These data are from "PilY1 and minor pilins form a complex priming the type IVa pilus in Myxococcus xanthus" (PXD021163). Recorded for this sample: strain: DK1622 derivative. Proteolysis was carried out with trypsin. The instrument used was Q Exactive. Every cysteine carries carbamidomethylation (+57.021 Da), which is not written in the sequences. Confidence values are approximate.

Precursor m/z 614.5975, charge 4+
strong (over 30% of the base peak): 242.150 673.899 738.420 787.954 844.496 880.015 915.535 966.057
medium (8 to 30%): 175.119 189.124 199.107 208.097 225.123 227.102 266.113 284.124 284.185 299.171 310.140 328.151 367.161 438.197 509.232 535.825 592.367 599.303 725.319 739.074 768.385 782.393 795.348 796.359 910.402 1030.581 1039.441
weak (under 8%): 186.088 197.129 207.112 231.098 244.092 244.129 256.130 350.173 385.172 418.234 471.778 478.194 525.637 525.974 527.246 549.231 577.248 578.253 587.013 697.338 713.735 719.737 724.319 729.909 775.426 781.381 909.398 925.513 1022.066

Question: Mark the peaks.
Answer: 175.119 (y1), 186.088 (QG internal), 199.107 (TP internal), 225.123 (b2-NH3), 227.102 (PE internal), 231.098 (ET internal), 242.150 (b2), 244.129 (TAA internal), 266.113 (GPE-H2O internal), 284.124 (GPE internal), 299.171 (b3), 310.140 (PET-H2O internal), 328.151 (PET internal), 385.172 (GPET internal), 471.778 (y8^2), 525.637 (y13^3), 525.974 (y13^3+i), 535.825 (y9^2), 587.013 (y15^3), 592.367 (y10^2), 673.899 (y11^2), 719.737 (y19^3), 729.909 (y12-NH3^2), 738.420 (y12^2), 768.385 (b8), 787.954 (y13^2), 844.496 (y14^2), 880.015 (y15^2), 915.535 (y16^2), 925.513 (y8-NH3), 966.057 (y17^2), 1022.066 (y18-NH3^2), 1030.581 (y18^2)

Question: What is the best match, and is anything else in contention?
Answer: LQGPETAAIVEYIKSLRTPNVR, 0.99

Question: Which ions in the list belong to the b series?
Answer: b2, b3 and b8.

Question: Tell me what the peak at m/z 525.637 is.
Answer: m/z 525.637 is identified as y13^3, representing the last 13 residues (VEYIKSLRTPNVR), charge 3+.

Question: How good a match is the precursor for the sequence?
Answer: The expected m/z is 614.5971, making the error +0.6 ppm.

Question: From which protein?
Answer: cytochrome-c oxidase (coxB, Q1CZF2), residues 314 to 335.